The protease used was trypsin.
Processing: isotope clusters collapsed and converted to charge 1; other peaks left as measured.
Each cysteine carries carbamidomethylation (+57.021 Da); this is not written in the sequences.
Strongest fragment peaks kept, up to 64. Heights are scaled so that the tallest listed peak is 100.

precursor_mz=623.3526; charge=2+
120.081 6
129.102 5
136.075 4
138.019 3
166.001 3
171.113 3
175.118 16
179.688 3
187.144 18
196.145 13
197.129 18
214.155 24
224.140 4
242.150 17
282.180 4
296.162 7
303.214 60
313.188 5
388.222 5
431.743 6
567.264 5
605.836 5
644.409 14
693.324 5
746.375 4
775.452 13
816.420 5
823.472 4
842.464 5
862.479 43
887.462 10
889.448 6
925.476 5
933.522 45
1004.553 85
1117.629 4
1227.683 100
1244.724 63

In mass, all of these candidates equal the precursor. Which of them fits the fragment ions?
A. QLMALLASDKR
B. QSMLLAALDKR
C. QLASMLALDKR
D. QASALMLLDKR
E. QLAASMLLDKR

Candidate E: QLAASMLLDKR. For the b and y ions, the match counts are 5 for A, 3 for B, 7 for C, 6 for D and 12 for E.

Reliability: near certain
Fragment annotation: 175.118 [y1 +R], 303.214 [y2 +K], 644.409 [y5 +LLD], 775.452 [y6 +M], 388.222 [y6^2], 862.479 [y7 +S], 431.743 [y7^2], 933.522 [y8 +A], 1004.553 [y9 +A], 1117.629 [y10 +L], 242.150 [b2 +QL], 313.188 [b3 +A], 224.140 [b2-H2O], 296.162 [b3-NH3], 925.476 [b9-H2O], 214.155 [a2]